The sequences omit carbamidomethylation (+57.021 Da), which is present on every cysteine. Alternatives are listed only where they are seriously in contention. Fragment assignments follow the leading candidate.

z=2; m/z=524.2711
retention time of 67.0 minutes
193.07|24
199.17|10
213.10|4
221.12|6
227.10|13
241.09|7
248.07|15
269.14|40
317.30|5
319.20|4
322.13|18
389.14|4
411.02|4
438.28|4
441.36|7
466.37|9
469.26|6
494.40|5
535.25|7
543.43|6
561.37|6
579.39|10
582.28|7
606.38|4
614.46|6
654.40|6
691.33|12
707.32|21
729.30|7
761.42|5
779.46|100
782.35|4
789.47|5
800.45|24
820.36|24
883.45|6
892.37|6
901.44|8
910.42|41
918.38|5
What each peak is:
241.09,a2
248.07,y2
269.14,b2
319.20,y3
322.13,b3-H2O
466.37,y4
469.26,b4
561.37,y5-H2O
579.39,y5
582.28,b5
691.33,y6-NH3
729.30,b6
761.42,y7-H2O
779.46,y7
782.35,b7-H2O
800.45,b7
883.45,b8-H2O
901.44,b8
910.42,y8
Ranking:
1) HMAELFATK, confident, 99%
Mods: none; Formula: C47H74N12O13S; Calculated monoisotopic mass: 1046.5219 Da; Error: +5.5 ppm; Bond coverage: 7 of 8; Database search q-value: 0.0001

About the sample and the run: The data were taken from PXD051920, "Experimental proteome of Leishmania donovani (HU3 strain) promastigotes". Species sampled: Leishmania donovani. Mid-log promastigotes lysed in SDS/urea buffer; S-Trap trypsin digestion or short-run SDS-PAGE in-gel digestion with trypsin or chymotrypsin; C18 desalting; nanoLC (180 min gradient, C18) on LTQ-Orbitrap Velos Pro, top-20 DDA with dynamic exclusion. enzyme=trypsin. Spectrometer: LTQ Orbitrap Velos. Low-resolution MS/MS; allow 0.5 m/z on fragment masses.